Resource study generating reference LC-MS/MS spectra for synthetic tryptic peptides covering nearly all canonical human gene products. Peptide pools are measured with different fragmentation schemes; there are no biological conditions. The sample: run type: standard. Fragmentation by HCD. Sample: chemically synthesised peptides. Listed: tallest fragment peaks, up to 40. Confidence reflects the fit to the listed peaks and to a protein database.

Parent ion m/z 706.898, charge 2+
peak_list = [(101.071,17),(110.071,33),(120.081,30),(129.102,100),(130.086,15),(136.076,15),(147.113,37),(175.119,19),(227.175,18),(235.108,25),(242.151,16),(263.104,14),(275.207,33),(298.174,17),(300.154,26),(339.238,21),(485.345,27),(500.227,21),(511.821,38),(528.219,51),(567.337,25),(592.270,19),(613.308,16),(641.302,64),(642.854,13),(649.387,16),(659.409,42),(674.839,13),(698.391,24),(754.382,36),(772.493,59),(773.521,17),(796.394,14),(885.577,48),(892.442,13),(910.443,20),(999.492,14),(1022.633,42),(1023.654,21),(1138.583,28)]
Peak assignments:
147.11,y1
275.21,y2
485.35,y4
659.41,y6
772.49,y7
885.58,y8
1022.63,y9
511.82,y9(2+)
649.39,y11(2+)
263.10,b2
528.22,b4
641.30,b5
754.38,b6
1138.58,b10
129.10,y1-H2O
130.09,y1-NH3
567.34,y10-NH3(2+)
910.44,b8-H2O
235.11,a2
500.23,a4
613.31,a5
698.39,p-NH3(2+)
227.18,internal LI
298.17,internal SPL
339.24,internal PLK
101.07,imm Q
110.07,imm H
120.08,imm F
Ranked matches:
#1 DFQHLISSPLKK - secure
Mods: none; Formula: C65H105N17O18; Calculated mass: 1411.7823 Da